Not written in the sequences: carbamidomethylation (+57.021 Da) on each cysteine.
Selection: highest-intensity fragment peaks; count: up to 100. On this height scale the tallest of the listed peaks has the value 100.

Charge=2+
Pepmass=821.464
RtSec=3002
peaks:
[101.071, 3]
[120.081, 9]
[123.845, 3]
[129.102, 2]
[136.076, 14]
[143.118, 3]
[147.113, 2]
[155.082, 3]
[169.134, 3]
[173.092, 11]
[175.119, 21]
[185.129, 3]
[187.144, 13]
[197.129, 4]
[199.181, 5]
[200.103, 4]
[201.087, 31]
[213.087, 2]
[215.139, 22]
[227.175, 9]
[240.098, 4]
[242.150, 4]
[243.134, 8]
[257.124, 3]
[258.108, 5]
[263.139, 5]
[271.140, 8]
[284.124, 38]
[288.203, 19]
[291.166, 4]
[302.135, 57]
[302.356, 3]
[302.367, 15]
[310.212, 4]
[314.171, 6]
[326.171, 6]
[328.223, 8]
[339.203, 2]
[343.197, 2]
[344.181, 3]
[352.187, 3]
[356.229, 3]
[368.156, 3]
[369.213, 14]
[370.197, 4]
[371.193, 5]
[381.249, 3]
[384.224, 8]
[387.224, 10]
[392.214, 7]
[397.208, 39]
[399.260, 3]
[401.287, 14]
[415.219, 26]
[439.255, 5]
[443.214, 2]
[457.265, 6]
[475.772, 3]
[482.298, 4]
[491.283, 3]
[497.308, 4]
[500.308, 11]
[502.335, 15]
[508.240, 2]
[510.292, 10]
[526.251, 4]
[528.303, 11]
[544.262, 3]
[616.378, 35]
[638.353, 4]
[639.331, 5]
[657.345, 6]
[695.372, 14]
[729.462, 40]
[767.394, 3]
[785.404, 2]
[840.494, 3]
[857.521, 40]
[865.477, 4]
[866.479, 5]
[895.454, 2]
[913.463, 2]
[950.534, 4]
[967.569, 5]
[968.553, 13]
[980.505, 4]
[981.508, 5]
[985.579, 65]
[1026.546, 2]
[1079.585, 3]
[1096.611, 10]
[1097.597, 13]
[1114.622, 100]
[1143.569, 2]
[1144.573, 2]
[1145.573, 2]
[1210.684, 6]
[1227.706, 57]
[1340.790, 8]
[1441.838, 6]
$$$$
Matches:
* AETLLEQQLNTLLR	confident
Formula: C71H124N20O24
Theoretical neutral mass: 1640.9097 Da
Explained intensity: 79%
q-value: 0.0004
Measured neutral mass: 1640.913 Da
Order taken from the database: A1-E2
Fragment matches: imm(Q) = 101.071, a2 = 173.092, y1 = 175.119, internal-TL-CO = 187.144, internal-TL-H2O = 197.129, internal-LL-CO = 199.181, b2 = 201.087, internal-TL = 215.139, internal-LL = 227.175, internal-EQ-H2O = 240.098, internal-QL = 242.150, internal-LE = 243.134, internal-QQ = 257.124, internal-EQ = 258.108, b3-H2O = 284.124, y2 = 288.203, b3 = 302.135, internal-TLL-H2O = 310.212, internal-ETL-H2O = 326.171, internal-TLL = 328.223, internal-ETL = 344.181, internal-LEQ = 371.193, a4 = 387.224, b4-H2O = 397.208, y3 = 401.287, b4 = 415.219, internal-ETLL = 457.265, a5 = 500.308, y4 = 502.335, b5-H2O = 510.292, b5 = 528.303, y5 = 616.378, b6-H2O = 639.331, b6 = 657.345, y6 = 729.462, b7-H2O = 767.394, b7 = 785.404, y7-NH3 = 840.494, y7 = 857.521, b8-H2O = 895.454, b8 = 913.463, y8-H2O = 967.569, y8-NH3 = 968.553, y8 = 985.579, b9 = 1026.546, y9-H2O = 1096.611, y9-NH3 = 1097.597, y9 = 1114.622, y10-NH3 = 1210.684, y10 = 1227.706, y11 = 1340.790, y12 = 1441.838

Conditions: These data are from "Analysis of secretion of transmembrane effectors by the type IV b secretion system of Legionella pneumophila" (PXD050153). Sample origin: Legionella pneumophila. Digest: trypsin. Fragmentation by HCD; spectra measured on Q Exactive.